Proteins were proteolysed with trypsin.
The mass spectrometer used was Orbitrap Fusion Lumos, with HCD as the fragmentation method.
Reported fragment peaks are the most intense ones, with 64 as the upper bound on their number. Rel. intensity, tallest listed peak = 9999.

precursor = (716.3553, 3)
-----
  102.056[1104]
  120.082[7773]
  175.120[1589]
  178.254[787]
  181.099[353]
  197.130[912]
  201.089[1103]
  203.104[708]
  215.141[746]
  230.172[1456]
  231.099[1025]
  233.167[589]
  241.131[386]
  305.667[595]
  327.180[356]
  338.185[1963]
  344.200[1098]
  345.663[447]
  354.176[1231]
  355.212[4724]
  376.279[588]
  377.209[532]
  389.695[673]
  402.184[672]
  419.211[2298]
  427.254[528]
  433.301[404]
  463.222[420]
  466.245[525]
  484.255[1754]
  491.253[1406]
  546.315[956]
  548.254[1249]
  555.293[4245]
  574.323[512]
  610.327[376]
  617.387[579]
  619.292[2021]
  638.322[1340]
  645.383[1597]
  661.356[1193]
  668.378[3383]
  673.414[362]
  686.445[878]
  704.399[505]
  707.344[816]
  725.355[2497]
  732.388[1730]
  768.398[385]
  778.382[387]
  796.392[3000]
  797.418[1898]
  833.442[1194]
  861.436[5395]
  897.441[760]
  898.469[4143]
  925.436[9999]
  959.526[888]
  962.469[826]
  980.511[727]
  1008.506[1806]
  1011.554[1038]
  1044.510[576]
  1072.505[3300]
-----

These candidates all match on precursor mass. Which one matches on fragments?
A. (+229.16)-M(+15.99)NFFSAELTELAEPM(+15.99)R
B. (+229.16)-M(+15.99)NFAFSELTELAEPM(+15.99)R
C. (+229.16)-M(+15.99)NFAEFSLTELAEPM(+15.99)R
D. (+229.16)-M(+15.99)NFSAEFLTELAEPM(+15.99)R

D, which is (+229.16)-M(+15.99)NFSAEFLTELAEPM(+15.99)R. Matched b and y ions by option: 9 for A, 9 for B, 9 for C and 12 for D.

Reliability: 99%
What each peak is: 925.436 = b6; 120.082 = imm. F; 861.436 = b6-CH4SO; 355.212 = y3-CH4SO; 555.293 = y5-CH4SO; 898.469 = y8-CH4SO; 668.378 = y6-CH4SO; 1072.505 = b7; 796.392 = b5; 725.355 = b4; 419.211 = y3; 619.292 = y5; 797.418 = y7-CH4SO; 1008.506 = b7-CH4SO; 484.255 = y4-CH4SO; 175.120 = y1; 230.172 = tag ion; 491.253 = b2; 638.322 = b3; 548.254 = y4; 661.356 = b4-CH4SO; 102.056 = imm. E; 201.089 = int(AE); 1011.554 = y9-CH4SO; 231.099 = int(TE); 197.130 = int(LT-H2O); 962.469 = y8; 707.344 = b4-H2O; 897.441 = a6; 215.141 = int(LT); 203.104 = int(TE-CO); 402.184 = y3-NH3; 1044.510 = a7; 377.209 = b1; 427.254 = b2-CH4SO; 574.323 = b3-CH4SO; 778.382 = b5-H2O; 768.398 = a5; 610.327 = a3